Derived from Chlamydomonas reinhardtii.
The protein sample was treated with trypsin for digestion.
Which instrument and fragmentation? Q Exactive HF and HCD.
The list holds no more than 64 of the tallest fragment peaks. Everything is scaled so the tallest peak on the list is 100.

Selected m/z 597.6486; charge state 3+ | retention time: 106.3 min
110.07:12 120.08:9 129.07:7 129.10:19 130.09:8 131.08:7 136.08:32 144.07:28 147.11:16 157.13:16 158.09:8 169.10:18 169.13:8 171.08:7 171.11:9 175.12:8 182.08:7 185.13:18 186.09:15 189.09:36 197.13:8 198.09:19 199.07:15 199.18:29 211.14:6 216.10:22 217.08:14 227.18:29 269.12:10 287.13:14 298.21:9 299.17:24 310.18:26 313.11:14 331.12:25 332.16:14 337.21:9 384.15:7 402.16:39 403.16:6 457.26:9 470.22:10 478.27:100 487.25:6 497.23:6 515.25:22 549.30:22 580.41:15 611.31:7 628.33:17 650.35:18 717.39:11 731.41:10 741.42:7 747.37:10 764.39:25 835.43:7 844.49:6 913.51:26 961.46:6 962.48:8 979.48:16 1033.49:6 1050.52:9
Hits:
- DTNALLLAGSANTAPAYK - confident, 99%
Chemical formula: C78H127N21O27 | Precursor mass error: +1.6 ppm | Share of listed intensity explained: 77% | Bonds covered: 14 of 17 | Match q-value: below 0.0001 | Neutral mass: 1789.924 Da
Fragment annotation: 129.07 internal-AG | 129.10 y1-H2O | 130.09 y1-NH3 | 136.08 immonium Y | 147.11 y1 | 157.13 internal-AL-CO | 158.09 internal-NA-CO | 169.10 internal-AP | 185.13 internal-AL | 186.09 internal-NA | 189.09 a2 | 198.09 internal-TN-H2O | 199.07 b2-H2O | 199.18 internal-LL-CO | 216.10 internal-TN | 217.08 b2 | 227.18 internal-LL | 269.12 internal-TNA-H2O | 287.13 internal-TNA | 298.21 internal-ALL | 299.17 internal-NAL | 310.18 y2 | 313.11 b3-H2O | 331.12 b3 | 332.16 internal-PAY | 384.15 b4-H2O | 402.16 b4 | 478.27 y4 | 487.25 a5 | 497.23 b5-H2O | 515.25 b5 | 549.30 y5 | 611.31 b6-NH3 | 628.33 b6 | 650.35 y6 | 747.37 y7-NH3 | 764.39 y7 | 835.43 y8 | 979.48 y10 | 1033.49 y11-NH3 | 1050.52 y11